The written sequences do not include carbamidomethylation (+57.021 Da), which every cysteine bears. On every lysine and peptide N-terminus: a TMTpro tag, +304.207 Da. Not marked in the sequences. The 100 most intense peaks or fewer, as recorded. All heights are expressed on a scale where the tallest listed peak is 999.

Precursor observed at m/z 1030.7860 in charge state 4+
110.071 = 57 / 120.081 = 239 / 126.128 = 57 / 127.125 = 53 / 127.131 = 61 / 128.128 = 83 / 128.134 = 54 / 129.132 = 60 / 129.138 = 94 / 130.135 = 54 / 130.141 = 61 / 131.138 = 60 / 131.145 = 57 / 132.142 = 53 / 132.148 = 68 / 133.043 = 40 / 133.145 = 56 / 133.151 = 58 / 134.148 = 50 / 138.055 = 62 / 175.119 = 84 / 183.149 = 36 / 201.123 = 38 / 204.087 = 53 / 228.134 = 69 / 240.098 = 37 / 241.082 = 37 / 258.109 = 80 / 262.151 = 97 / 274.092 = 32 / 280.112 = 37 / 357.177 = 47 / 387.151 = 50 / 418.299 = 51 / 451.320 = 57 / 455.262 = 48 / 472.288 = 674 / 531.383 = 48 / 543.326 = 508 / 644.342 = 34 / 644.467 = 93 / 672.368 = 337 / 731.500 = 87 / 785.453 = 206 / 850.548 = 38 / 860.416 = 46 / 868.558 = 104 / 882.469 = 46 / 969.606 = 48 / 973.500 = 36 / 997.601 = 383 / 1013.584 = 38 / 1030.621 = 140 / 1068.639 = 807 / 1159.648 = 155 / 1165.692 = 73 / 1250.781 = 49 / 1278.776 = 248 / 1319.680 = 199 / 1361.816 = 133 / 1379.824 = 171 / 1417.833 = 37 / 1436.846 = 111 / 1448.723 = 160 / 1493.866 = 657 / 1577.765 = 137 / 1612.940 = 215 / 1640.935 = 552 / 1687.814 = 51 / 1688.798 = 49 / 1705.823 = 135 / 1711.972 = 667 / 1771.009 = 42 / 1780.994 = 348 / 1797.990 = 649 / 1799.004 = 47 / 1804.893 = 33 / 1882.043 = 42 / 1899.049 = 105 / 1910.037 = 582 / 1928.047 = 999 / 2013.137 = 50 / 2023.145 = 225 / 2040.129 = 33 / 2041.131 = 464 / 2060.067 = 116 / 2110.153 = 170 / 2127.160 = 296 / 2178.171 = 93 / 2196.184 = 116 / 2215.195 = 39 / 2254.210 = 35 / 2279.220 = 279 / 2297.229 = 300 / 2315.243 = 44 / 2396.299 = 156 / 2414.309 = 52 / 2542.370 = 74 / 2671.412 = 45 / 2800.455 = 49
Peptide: LLISHEAPLTGGFASEISSTVQEECFLNLEAPISR
Confidence in the match: confident, 99%
Monoisotopic mass: 4119.1159 Da | Bonds covered: 29 of 34 | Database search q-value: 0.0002 | Source protein: 2-oxoisovalerate dehydrogenase subunit beta, mitochondrial (Bckdhb, P35738) | Organism: Rattus norvegicus | Precursor neutral mass: 4119.115 Da | Order not fixed by the main ion series: S15-E16, F26-N28, P32-I33
Ions assigned: 110.07 (H immonium) | 120.08 (F immonium) | 126.13 (reporter ion) | 127.13 (reporter ion) | 127.13 (reporter ion) | 128.13 (reporter ion) | 128.13 (reporter ion) | 129.13 (reporter ion) | 129.14 (reporter ion) | 130.14 (reporter ion) | 130.14 (reporter ion) | 131.14 (reporter ion) | 131.15 (reporter ion) | 132.14 (reporter ion) | 132.15 (reporter ion) | 133.04 (C(cam) immonium) | 133.15 (reporter ion) | 133.15 (reporter ion) | 134.15 (reporter ion) | 175.12 (y1) | 201.12 (int(IS)) | 228.13 (y4-NH3^2) | 240.10 (int(QE-H2O)) | 258.11 (int(QE)) | 262.15 (y2) | 357.18 (int(VQE)) | 387.15 (int(QEE)) | 418.30 (b1) | 455.26 (y4-NH3) | 472.29 (y4) | 531.38 (b2) | 543.33 (y5) | 644.47 (b3) | 672.37 (y6) | 731.50 (b4) | 785.45 (y7) | 850.55 (b5-H2O) | 868.56 (b5) | 882.47 (y8-NH3) | 969.61 (a6) | 997.60 (b6) | 1068.64 (b7) | 1159.65 (y10) | 1165.69 (b8) | 1250.78 (a9) | 1278.78 (b9) | 1319.68 (y11) | 1361.82 (b10-H2O) | 1379.82 (b10) | 1436.85 (b11) | 1448.72 (y12) | 1493.87 (b12) | 1577.77 (y13) | 1612.94 (a13) | 1640.94 (b13) | 1687.81 (y14-H2O) | 1705.82 (y14) | 1711.97 (b14) | 1780.99 (b15-H2O) | 1804.89 (y15) | 1910.04 (b16-H2O) | 1928.05 (b16) | 2013.14 (a17) | 2041.13 (b17) | 2110.15 (b18-H2O) | 2215.20 (b19)

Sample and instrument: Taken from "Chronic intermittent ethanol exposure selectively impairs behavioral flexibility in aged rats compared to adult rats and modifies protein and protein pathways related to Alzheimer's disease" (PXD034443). The sample was prepared from Rattus norvegicus. Experimental condition: material: hippocampus; time: young adult (8 weeks old at start); tmt mix: ethanol gavage and water gavage rats; fraction: 3. Protease for the digest: trypsin. Instrument for these spectra: Q Exactive HF.